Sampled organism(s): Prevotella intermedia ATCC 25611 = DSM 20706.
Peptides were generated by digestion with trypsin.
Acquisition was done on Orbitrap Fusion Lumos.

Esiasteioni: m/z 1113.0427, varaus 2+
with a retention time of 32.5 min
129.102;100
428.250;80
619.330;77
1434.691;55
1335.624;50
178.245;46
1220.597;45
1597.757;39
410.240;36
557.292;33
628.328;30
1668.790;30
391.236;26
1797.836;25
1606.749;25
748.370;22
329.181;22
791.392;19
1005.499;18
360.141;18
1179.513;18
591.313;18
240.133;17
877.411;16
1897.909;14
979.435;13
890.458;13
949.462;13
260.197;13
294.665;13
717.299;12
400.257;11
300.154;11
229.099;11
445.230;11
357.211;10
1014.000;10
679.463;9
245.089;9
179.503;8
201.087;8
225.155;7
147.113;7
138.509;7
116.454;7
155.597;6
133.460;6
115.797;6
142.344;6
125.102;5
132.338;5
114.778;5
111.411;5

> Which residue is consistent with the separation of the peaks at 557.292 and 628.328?
Taking the difference yields 71.036, in agreement with alanine (A), residue mass 71.037.

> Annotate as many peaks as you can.
147.113 y1 +K; 260.197 y2 +L; 391.236 y3 +M; 619.330 y5 +PM; 748.370 y6 +E; 877.411 y7 +E; 1335.624 y11; 1434.691 y12 +V; 1597.757 y13 +Y; 1668.790 y14 +A; 1797.836 y15 +E; 201.087 b2 +AE; 329.181 b3 +K; 428.250 b4 +V; 557.292 b5 +E; 628.328 b6 +A; 791.392 b7 +Y; 890.458 b8 +V; 1606.749 b14; 129.102 y1-H2O; 410.240 b4-H2O; 400.257 a4; 229.099 int(PM); 300.154 int(VEA); 357.211 int(EKV); 360.141 int(PMM)

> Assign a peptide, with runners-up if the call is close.
AEKVEAYVDNTKEEPMMLK - 0.99

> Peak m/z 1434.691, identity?
The ion at m/z 1434.691 is y12, corresponding to the last 12 residues (VDNTKEEPMMLK), charge 1+.

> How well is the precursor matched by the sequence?
The calculated m/z equals 1113.0451; accordingly, the error equals -2.1 ppm.